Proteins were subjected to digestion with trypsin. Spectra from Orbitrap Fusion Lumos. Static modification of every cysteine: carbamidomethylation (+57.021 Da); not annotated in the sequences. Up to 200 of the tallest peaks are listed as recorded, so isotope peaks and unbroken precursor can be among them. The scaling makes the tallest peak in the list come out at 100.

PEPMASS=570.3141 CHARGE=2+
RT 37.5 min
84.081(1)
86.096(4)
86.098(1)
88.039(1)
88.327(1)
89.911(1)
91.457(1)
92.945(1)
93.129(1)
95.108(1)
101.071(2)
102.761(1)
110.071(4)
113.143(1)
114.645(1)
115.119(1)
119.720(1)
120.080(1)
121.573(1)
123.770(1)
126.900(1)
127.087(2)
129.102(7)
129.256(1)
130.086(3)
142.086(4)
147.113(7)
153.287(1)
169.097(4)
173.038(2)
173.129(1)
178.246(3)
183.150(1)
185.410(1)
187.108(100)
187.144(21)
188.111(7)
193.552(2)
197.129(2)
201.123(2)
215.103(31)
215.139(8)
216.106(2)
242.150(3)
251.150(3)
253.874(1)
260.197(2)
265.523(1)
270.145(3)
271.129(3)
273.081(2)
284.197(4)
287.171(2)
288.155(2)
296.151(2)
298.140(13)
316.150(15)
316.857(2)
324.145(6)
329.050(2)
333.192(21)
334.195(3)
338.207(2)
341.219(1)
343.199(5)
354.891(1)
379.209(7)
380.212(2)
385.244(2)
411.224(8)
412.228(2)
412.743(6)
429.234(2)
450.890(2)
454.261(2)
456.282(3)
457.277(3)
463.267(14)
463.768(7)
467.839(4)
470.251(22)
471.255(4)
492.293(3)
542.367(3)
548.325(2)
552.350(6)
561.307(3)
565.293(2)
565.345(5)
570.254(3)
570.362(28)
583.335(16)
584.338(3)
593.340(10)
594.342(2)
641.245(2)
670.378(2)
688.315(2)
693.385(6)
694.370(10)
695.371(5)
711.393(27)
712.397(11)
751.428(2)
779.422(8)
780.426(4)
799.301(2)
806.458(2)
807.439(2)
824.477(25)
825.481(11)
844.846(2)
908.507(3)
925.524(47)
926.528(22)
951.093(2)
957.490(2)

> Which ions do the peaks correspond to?
Imm-K-NH3	84.081
Imm-L/I	86.096
a1	88.039
Imm-Q	101.071
Imm-H	110.071
y1-H2O	129.102
y1-NH3	130.086
y1	147.113
internal VT-CO	173.129
a2	187.108
internal TL-CO	187.144
a2 iso1	188.111
internal TL-H2O	197.129
internal VT	201.123
b2	215.103
internal TL	215.139
b2 iso1	216.106
internal LQ	242.150
internal LH	251.150
a3	288.155
internal HW-CO	296.151
b3-H2O	298.140
b3	316.150
internal HW	324.145
y2	333.192
y2 iso1	334.195
internal TLQ	343.199
internal QLH	379.209
internal QLH iso1	380.212
b4-H2O	411.224
b4-H2O iso1	412.228
y6²⁺	412.743
b4	429.234
y7-H2O²⁺	454.261
internal TLQL	456.282
y7²⁺	463.267
y7²⁺ iso1	463.768
y3	470.251
y3 iso1	471.255
internal LQLH	492.293
parent-H2O²⁺	561.307
y4	583.335
y4 iso1	584.338
b6	670.378
y5-NH3	694.370
y5-NH3 iso1	695.371
y5	711.393
y5 iso1	712.397
b7	807.439
y6	824.477
y6 iso1	825.481
y7-NH3	908.507
y7	925.524
y7 iso1	926.528

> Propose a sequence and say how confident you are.
DVTLQLHWK (0.99)

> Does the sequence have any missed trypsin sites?
It has none.

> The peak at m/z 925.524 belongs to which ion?
m/z 925.524 is labelled y7, which refers to the last 7 residues (TLQLHWK), charge 1+.

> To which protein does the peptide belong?
NigD-like protein (D2S45_02365, A0A424ZA30), residues 248 to 256 (shared; other genes: 11).